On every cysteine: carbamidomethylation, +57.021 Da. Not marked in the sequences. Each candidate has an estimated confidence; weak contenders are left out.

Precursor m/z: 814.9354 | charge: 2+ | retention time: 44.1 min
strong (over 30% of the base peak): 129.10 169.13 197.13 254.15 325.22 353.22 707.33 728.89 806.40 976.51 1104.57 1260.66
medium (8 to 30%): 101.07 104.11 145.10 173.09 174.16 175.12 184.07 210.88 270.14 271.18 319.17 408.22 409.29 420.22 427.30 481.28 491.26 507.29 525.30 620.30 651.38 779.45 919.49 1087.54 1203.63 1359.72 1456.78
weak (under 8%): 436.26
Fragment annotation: 101.07 = imm. Q, 145.10 = a2, 169.13 = int PV-CO, 173.09 = b2, 175.12 = y1, 197.13 = int PV, 254.15 = int PVG, 270.14 = b3, 319.17 = y3, 353.22 = int PVGV, 408.22 = b5-H2O, 420.22 = y4, 481.28 = int PVGVQ, 491.26 = y5, 507.29 = b6-H2O, 525.30 = b6, 620.30 = y6, 707.33 = y7, 728.89 = y15 2+, 806.40 = y8, 919.49 = y9, 976.51 = y10, 1087.54 = y11-NH3, 1104.57 = y11, 1203.63 = y12, 1260.66 = y13, 1359.72 = y14, 1456.78 = y15
Best candidate: TAPVGVQGIVSEATGSR [near certain, 99%]
Mods: none; Elemental formula: C68H117N21O25; Calculated monoisotopic mass: 1627.8529 Da; Precursor mass error: +2.0 ppm; Bond coverage: 14 of 16; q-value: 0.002; Protein match: SH3_10 domain-containing protein (A0A1I8HNL6); Protein's organism: Macrostomum lignano; Neutral mass: 1627.856 Da; Specificity: one end was not made by the enzyme

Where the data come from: Sample origin: Macrostomum lignano. Conditions of this sample: strain: DV1. Digestion protease: trypsin. Instrument and fragmentation method: Q Exactive, HCD.